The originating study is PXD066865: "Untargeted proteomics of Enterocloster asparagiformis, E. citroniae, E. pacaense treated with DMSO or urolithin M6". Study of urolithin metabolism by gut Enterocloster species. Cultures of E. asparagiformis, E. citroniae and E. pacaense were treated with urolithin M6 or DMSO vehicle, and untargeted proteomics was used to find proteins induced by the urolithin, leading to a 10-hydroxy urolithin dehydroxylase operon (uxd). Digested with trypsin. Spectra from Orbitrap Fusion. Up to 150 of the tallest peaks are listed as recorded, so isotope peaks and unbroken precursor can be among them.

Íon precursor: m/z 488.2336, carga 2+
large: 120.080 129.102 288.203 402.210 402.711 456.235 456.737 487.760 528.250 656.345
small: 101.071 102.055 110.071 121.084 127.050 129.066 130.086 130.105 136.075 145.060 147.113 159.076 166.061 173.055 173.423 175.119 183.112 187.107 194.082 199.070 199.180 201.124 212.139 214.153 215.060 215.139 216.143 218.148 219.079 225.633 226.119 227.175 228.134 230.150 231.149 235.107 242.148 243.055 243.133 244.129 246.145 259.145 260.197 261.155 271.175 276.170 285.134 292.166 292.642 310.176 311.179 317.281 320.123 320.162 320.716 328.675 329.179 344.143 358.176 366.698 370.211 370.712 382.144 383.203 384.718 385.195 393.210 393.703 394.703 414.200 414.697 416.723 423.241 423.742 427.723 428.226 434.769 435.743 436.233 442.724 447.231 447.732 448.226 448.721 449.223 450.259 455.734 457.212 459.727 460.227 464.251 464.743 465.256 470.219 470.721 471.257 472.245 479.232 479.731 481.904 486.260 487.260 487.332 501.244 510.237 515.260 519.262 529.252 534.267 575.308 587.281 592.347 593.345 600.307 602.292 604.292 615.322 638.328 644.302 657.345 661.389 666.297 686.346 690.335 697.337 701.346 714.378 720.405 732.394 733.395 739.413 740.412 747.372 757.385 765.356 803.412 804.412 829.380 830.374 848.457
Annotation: 147.113 y1 +K; 310.176 y2 +Y; 457.212 y3 +M(ox); 528.250 y4 +A; 656.345 y5 +K; 328.675 y5²⁺; 803.412 y6 +F; 402.210 y6²⁺; 459.727 y7²⁺ +D; 173.055 b2 +GD; 320.123 b3 +F; 448.226 b4 +K; 519.262 b5 +A; 666.297 b6 +M(ox); 129.102 y1-H2O; 130.086 y1-NH3; 292.166 y2-H2O; 464.251 y4-CH4SO; 510.237 y4-H2O; 592.347 y5-CH4SO; 320.162 y5-NH3²⁺; 739.413 y6-CH4SO; 370.211 y6-CH4SO²⁺; 393.703 y6-NH3²⁺; 427.723 y7-CH4SO²⁺; 501.244 b5-H2O; 602.292 b6-CH4SO; 765.356 b7-CH4SO; 145.060 a2; 456.235 parent-CH4SO²⁺; 479.232 parent-H2O²⁺; 382.144 int AM(ox)Y; 120.080 immonium F; 136.075 immonium Y; 121.084 immonium F iso1; 130.105 y1-H2O iso1; 311.179 y2 iso1; 329.179 y5²⁺ iso1; 370.712 y6-CH4SO²⁺ iso1; 402.711 y6²⁺ iso1; 456.737 parent-CH4SO²⁺ iso1; 460.227 y7²⁺ iso1; 465.256 y4-CH4SO iso1; 479.731 parent-H2O²⁺ iso1; 529.252 y4 iso1; 593.345 y5-CH4SO iso1; 657.345 y5 iso1; 740.412 y6-CH4SO iso1; 804.412 y6 iso1
Putative peptide: GDFKAM(ox)YK
P(correct): 0.99
Modifications: oxidation on M6
Molecular formula: C44H66N10O13S
Theoretical neutral mass: 974.4532 Da
Mass error: -0.5 ppm
Explained intensity: 62%
Source protein: Pyruvate, phosphate dikinase (ppdK, C0CX47)
Residues: 602-609
Protein's organism: [Clostridium] asparagiforme
Observed mass: 974.453 Da
Residues whose order the peaks leave open: none